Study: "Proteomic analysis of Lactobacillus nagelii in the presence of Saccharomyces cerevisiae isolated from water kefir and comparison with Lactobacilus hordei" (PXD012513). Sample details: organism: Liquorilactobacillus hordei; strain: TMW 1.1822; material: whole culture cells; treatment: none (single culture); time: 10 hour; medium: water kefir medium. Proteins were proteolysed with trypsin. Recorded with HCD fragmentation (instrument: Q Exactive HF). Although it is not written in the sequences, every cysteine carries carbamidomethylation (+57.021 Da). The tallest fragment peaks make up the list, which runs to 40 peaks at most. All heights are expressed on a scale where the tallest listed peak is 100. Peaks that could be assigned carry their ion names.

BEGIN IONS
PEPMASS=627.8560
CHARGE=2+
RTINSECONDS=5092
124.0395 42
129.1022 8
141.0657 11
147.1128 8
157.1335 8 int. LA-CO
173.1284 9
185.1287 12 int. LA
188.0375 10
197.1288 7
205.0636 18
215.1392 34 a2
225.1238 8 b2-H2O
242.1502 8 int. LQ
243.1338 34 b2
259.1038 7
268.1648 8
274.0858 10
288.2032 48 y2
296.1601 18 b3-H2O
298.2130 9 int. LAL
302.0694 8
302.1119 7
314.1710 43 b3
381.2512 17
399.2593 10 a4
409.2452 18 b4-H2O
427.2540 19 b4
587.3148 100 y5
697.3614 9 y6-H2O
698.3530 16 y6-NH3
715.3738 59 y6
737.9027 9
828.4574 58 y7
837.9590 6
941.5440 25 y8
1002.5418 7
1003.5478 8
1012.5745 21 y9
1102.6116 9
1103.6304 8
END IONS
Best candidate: ELALLQPSDIR (0.99)
Chemical formula: C55H95N15O18; Calculated mass: 1253.6980 Da; Source protein: Aminotransferase (BSQ49_02385, A0A3Q8CLB4); Residues: 11-21; Protein's organism: Liquorilactobacillus hordei; Neutral mass: 1253.697 Da; Order not shown by the fragments: E1-L2, P7-D9, I10-R11